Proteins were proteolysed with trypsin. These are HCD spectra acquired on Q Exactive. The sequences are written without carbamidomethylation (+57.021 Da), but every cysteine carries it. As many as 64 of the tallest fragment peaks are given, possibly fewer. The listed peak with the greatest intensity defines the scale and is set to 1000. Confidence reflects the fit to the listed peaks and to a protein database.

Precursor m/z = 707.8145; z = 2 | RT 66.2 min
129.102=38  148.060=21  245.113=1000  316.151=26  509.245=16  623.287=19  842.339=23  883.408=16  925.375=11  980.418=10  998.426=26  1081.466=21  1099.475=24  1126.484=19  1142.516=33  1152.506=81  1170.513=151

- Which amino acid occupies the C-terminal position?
  It is glutamate (E).

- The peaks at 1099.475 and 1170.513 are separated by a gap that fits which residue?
  Subtraction gives 71.038, which matches the residue mass of alanine (A) (71.037).

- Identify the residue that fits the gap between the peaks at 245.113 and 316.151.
  The step is 71.038; alanine (A) has residue mass 71.037 and matches it.

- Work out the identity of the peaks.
    245.113 y2
  1170.513 b13
  1152.506 b13-H2O
  129.102 a2
  1142.516 a13
  316.151 y3
  998.426 b11
  1099.475 b12
  148.060 y1
  1081.466 b12-H2O
  623.287 b8
  1126.484 y11-H2O
  509.245 b6
  883.408 b10
  980.418 b11-H2O

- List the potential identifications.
  GVGGHTGGPYDTAPE
Probability correct: 99%

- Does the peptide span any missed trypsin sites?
  Missed sites: 0.